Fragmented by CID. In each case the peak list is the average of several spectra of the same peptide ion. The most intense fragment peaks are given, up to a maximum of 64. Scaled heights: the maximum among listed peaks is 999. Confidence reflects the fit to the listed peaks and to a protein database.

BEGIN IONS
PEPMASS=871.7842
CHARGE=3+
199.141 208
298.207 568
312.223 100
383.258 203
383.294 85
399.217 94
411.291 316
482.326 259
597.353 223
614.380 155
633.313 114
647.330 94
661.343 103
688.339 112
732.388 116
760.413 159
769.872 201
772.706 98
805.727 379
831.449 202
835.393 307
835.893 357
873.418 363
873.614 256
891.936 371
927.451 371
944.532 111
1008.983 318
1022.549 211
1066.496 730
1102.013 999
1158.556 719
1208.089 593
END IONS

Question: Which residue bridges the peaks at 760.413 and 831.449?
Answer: Between the peaks lies a gap of 71.036, matching alanine (A), for which the residue mass is 71.037.

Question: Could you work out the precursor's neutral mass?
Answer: By the relation M = (m/z − 1.00728) × 3, M is 2612.331 Da.

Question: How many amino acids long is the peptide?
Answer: 24 amino acid residues.

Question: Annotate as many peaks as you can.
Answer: 614.380 -> y6, 1022.549 -> y10, 688.339 -> y13^2+, 769.872 -> y14^2+, 835.393 -> y15^2+, 891.936 -> y16^2+, 927.451 -> y17^2+, 1008.983 -> y18^2+, 1066.496 -> y19^2+, 1102.013 -> y20^2+, 1158.556 -> y21^2+, 772.706 -> y21^3+, 1208.089 -> y22^2+, 805.727 -> y22^3+, 199.141 -> b2, 298.207 -> b3, 411.291 -> b4, 482.326 -> b5, 597.353 -> b6, 760.413 -> b7, 831.449 -> b8, 944.532 -> b9, 383.294 -> a4, 312.223 -> internal VVL, 383.258 -> internal VVLA, 399.217 -> internal VLAD, 835.893 -> y15^2+ isotope

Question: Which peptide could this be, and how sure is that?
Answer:
#1 VVVLADYAIMYESHPSSHPTVAVK - high